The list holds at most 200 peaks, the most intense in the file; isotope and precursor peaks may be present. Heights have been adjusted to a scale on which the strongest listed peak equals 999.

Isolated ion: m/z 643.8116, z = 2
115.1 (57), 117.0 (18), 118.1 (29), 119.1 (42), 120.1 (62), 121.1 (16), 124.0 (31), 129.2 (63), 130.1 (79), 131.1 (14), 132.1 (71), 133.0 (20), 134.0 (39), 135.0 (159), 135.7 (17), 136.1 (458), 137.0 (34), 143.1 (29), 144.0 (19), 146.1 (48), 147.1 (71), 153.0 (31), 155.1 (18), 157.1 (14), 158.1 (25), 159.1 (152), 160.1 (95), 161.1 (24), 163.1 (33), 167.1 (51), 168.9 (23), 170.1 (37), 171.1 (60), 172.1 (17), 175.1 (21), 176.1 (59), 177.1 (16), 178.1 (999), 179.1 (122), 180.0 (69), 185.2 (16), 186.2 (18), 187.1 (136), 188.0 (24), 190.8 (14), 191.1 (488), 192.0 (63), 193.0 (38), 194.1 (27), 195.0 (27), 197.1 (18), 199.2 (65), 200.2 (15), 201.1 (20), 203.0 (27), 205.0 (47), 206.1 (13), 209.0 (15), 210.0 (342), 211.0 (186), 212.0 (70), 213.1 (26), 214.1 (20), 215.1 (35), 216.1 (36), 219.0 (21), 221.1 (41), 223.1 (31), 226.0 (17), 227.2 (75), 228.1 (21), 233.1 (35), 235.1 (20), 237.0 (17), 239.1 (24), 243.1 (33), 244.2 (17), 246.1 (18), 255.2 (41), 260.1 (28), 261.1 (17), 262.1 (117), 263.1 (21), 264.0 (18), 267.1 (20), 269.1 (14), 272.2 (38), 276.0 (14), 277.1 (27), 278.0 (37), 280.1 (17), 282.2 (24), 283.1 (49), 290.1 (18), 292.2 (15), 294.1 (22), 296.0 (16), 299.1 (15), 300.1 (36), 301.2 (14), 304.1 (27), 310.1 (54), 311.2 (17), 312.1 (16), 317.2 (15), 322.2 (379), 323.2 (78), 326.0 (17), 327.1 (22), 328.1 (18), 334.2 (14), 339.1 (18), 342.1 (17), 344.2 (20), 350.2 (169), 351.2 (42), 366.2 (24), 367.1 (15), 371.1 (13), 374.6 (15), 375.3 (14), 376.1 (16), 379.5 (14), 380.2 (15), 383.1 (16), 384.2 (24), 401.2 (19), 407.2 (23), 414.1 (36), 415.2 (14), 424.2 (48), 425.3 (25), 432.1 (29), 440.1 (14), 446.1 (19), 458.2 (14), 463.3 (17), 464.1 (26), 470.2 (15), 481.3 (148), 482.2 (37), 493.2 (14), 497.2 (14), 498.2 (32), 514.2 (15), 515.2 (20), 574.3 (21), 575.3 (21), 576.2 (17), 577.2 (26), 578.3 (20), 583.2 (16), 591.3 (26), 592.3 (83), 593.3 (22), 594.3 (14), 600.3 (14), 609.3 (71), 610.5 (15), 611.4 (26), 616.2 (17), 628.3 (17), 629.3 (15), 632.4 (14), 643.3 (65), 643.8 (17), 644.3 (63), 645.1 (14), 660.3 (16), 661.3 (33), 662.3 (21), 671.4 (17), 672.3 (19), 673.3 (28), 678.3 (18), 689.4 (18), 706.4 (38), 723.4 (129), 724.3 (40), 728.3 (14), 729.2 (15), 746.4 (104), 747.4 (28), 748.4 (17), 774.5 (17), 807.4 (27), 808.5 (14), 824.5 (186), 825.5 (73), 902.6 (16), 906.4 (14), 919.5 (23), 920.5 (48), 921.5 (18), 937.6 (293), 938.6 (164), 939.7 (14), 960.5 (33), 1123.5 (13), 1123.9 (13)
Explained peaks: y1 +K 147.1 | y3 +NY 424.2 | y4 +G 481.3 | y5 +Q 609.3 | y6 +N 723.4 | y7 +T 824.5 | y8 +L 937.6 | b2 +YW 350.2 | y1-H2O 129.2 | y5-NH3 592.3 | y6-NH3 706.4 | y8-H2O 919.5 | y8-NH3 920.5 | b8-NH3 960.5 | a2 322.2 | immonium W 159.1 | b2 isotope 351.2 | y4 isotope 482.2 | y5-NH3 isotope 593.3 | y5 isotope 610.5 | y6 isotope 724.3 | y7 isotope 825.5 | y8-NH3 isotope 921.5 | y8 isotope 938.6
Putative IDs:
1) YWLTNQGNYK - 99%
Molecular formula: C60H83N15O17
Precursor error: -0.4 ppm
Matched intensity: 24%
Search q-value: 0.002
Neutral mass: 1285.609 Da
Peptide ends: one end was not made by the enzyme
Order not fixed by the main ion series: Y1-W2, N8-Y9

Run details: Enzymatic digestion was performed using trypsin. Fragmentation by HCD. Fragment masses are of low resolution, good to about 0.5 m/z.